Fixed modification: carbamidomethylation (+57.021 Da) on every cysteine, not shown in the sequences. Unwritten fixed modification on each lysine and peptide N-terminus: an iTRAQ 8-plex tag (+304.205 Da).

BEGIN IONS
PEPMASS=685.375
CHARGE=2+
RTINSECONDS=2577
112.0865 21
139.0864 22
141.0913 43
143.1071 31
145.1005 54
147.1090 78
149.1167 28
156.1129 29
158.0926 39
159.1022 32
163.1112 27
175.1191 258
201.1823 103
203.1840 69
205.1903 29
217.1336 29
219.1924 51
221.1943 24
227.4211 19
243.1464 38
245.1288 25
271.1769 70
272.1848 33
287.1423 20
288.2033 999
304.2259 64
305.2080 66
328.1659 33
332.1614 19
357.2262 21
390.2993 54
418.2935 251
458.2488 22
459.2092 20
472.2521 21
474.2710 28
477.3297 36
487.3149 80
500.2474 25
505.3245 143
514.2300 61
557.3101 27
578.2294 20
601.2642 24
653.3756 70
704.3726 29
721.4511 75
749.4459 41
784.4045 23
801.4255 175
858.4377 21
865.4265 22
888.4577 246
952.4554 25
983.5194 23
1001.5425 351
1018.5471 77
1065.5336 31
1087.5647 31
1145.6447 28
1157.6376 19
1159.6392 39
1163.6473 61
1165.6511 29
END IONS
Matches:
1) LSPFM[Oxidation]ADIR | high, 99%
PTMs: oxidation on M5
Bond coverage: 6 of 8
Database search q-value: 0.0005
Labelled peaks:
- y1, 175.1191
- y2, 288.2033
- y4, 474.2710
- y7, 865.4265
- y8, 952.4554
- b1, 418.2935
- b2, 505.3245
- b4, 749.4459
- y1-NH3, 158.0926
- y2-NH3, 271.1769
- y6-CH4SO, 704.3726
- y7-CH4SO, 801.4255
- y8-CH4SO, 888.4577
- b2-H2O, 487.3149
- b7-CH4SO, 1018.5471
- a1, 390.2993
- a2, 477.3297
- a4, 721.4511
- parent-CH4SO++, 653.3756
- int PF-CO, 217.1336
- int PF, 245.1288
- int SPF, 332.1614
- int PFM[Oxidation]AD, 578.2294
- immonium R-NH3, 112.0865

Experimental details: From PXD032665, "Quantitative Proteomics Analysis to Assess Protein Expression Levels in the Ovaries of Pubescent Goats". Source species: Capra hircus. Experimental condition: strain: Anhui white goat; material: ovary; itraq mix: prepubertal and pubertal ovaries. The enzyme used for digestion was trypsin. Instrument = Q Exactive HF.